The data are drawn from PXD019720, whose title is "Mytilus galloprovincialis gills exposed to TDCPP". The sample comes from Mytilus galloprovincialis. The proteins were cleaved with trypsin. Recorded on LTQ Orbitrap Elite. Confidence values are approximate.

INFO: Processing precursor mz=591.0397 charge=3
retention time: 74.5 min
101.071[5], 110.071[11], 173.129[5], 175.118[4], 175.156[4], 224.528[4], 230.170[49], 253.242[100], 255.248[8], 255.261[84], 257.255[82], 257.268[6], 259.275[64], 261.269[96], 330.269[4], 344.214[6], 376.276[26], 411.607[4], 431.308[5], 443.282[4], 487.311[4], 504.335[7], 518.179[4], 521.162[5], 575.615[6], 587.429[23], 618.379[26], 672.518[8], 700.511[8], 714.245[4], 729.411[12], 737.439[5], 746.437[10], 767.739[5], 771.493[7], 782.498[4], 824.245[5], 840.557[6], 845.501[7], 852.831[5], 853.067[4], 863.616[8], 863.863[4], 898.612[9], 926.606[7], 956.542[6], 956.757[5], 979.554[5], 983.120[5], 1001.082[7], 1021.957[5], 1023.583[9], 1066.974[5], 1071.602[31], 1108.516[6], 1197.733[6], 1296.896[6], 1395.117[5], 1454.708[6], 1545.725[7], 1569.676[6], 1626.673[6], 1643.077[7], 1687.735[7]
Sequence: (tmt)-K(tmt)LPEVQNQK(tmt)
Chance of being right: 0.99
Modified residues: a TMT 6/10/11-plex tag on the N-terminus, a TMT 6/10/11-plex tag on K1 and a TMT 6/10/11-plex tag on K9
Monoisotopic mass: 1770.0972 Da
Explained intensity: 27%
Cleavages seen: 7 of 8
Taxon: Mytilus galloprovincialis
Neutral mass: 1770.097 Da
Residues whose order the peaks leave open: P3-E4
What each peak is:
101.071[5] "immonium Q", 110.071[11] "?", 173.129[5] "?", 175.118[4] "?", 175.156[4] "?", 224.528[4] "?", 230.170[49] "whole tag", 253.242[100] "?", 255.248[8] "?", 255.261[84] "?", 257.255[82] "?", 257.268[6] "?", 259.275[64] "?", 261.269[96] "?", 330.269[4] "?", 344.214[6] "?", 376.276[26] "y1", 411.607[4] "?", 431.308[5] "?", 443.282[4] "?", 487.311[4] "y2-NH3", 504.335[7] "y2", 518.179[4] "?", 521.162[5] "?", 575.615[6] "?", 587.429[23] "b1", 618.379[26] "y3", 672.518[8] "a2", 700.511[8] "b2", 714.245[4] "?", 729.411[12] "y4-NH3", 737.439[5] "?", 746.437[10] "y4", 767.739[5] "?", 771.493[7] "?", 782.498[4] "?", 824.245[5] "?", 840.557[6] "?", 845.501[7] "y5", 852.831[5] "?", 853.067[4] "?", 863.616[8] "?", 863.863[4] "?", 898.612[9] "a4", 926.606[7] "b4", 956.542[6] "y6-H2O", 956.757[5] "?", 979.554[5] "?", 983.120[5] "?", 1001.082[7] "?", 1021.957[5] "?", 1023.583[9] "?", 1066.974[5] "?", 1071.602[31] "y7", 1108.516[6] "?", 1197.733[6] "?", 1296.896[6] "?", 1395.117[5] "?", 1454.708[6] "?", 1545.725[7] "?", 1569.676[6] "?", 1626.673[6] "?", 1643.077[7] "?", 1687.735[7] "?"